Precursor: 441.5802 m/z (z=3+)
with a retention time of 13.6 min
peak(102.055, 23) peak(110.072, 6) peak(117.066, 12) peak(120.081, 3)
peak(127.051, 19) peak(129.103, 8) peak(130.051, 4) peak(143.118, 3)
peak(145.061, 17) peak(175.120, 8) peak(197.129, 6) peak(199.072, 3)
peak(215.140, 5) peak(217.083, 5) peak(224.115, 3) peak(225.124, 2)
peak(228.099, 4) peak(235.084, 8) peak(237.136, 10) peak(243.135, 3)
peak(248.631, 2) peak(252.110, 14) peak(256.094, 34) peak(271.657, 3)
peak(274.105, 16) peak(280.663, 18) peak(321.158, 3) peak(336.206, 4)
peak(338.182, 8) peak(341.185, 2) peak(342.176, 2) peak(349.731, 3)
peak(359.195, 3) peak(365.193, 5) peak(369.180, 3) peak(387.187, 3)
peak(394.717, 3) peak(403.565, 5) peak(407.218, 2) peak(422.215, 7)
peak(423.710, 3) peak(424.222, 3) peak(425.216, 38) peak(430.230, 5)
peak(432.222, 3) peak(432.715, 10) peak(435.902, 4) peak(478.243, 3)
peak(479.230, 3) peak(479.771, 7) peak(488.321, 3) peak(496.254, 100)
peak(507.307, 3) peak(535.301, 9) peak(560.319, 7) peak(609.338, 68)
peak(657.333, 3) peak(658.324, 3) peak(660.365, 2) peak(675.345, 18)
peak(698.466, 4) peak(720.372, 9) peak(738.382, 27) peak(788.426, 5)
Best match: NHLGLIDERAGK, probability 99%
Mods: none; Mass error: +6.4 ppm; Bonds covered: 7 of 11; Neutral mass: 1321.719 Da; Order not shown by the fragments: E8-K12
Labelled peaks:
mz,ion
102.055,immonium E
675.345,y6
280.663,y5 2+
252.110,b2
535.301,b5
129.103,y1-H2O
235.084,b2-NH3
479.771,y9 2+
422.215,b4
560.319,y5
110.072,immonium H
788.426,y7
403.565,y11 3+
365.193,b3
435.902,parent-NH3 3+
657.333,y6-H2O
394.717,y7 2+
271.657,y5-H2O 2+
224.115,a2
507.307,a5
658.324,y6-NH3

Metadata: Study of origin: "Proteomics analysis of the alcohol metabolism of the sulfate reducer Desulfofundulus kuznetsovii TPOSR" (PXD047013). The sample is from Desulfofundulus sp. TPOSR. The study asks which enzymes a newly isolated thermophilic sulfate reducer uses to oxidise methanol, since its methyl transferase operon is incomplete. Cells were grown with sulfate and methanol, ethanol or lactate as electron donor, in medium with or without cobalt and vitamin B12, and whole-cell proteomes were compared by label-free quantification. Sample details: strain: TPOSR (DSM 110707); genome: GCF_011393055.1; material: cells; treatment: methanol (20 mM) as electron donor; time: mid-exponential phase. Enzyme: trypsin. Acquired on Orbitrap Exploris 480 with HCD.